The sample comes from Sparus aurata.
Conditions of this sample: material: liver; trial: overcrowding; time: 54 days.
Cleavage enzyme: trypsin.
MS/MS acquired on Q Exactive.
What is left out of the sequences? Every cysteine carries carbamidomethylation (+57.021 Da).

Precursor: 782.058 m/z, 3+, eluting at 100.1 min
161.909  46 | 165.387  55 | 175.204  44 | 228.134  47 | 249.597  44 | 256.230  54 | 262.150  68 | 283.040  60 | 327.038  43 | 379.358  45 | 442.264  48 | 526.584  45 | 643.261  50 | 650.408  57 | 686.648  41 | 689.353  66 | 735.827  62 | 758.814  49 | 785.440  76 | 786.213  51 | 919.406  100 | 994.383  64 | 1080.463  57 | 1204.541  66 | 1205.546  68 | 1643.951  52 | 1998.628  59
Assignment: KLESDLVQVQGEVDDAVQESR
Match confidence: fairly confident
Molecular formula: C97H162N28O39
Calculated mass: 2343.1554 Da
Intensity explained: 29%
Bonds covered: 5 of 20
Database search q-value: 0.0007
Residues whose order the peaks leave open: K1-V7, Q8-Q10, G11-V13, A16-E19, S20-R21
Peak assignments: 919.406 y8, 785.440 b7, 262.150 y2, 1205.546 y11 M+1, 689.353 y6, 1204.541 y11